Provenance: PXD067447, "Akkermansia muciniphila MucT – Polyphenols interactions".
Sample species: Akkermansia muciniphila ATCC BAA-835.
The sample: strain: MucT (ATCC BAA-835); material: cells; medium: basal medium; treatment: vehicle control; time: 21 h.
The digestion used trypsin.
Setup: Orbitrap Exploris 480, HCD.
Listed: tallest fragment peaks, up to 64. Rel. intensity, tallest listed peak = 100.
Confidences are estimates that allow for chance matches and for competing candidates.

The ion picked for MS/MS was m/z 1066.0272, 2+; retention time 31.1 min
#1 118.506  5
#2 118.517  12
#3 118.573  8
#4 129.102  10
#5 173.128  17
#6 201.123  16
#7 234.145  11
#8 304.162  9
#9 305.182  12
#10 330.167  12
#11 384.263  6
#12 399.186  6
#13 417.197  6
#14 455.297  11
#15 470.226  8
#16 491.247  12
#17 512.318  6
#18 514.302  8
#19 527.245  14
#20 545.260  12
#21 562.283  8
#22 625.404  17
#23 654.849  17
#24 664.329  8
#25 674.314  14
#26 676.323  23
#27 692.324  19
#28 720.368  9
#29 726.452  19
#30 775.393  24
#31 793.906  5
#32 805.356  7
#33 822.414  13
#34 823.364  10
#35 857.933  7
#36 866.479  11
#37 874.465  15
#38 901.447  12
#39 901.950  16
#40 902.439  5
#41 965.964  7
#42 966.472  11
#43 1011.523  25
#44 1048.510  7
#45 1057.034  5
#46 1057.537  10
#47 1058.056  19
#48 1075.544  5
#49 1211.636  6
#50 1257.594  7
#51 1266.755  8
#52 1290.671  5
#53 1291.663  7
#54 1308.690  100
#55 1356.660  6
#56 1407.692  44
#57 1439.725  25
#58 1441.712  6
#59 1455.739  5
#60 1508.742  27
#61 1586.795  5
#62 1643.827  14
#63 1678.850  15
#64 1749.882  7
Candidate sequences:
* SLESAGFMPSLHVVNAGEASK, 0.99
PTMs: none | Chemical formula: C92H147N25O31S | Precursor error: -0.8 ppm | Backbone bonds with an ion: 16 of 20 | Measured neutral mass: 2130.040 Da
Annotation: 129.102: y1-H2O, 173.128: a2, 201.123: b2, 234.145: y2, 305.182: y3, 330.167: b3, 399.186: b4-H2O, 417.197: b4, 470.226: b5-H2O, 491.247: y5, 527.245: b6-H2O, 545.260: b6, 562.283: y6, 654.849: y13^2, 664.329: a7, 674.314: b7-H2O, 676.323: y7, 692.324: b7, 720.368: y14^2, 775.393: y8, 793.906: y15^2, 805.356: b8-H2O, 822.414: y16^2, 823.364: b8, 857.933: y17^2, 874.465: y9, 901.447: y18^2, 901.950: y18^2 M+1, 965.964: y19^2, 966.472: y19^2 M+1, 1011.523: y10, 1211.636: y12, 1257.594: b12, 1290.671: y13-H2O, 1291.663: y13-NH3, 1308.690: y13, 1356.660: b13, 1439.725: y14, 1455.739: b14, 1586.795: y15, 1643.827: y16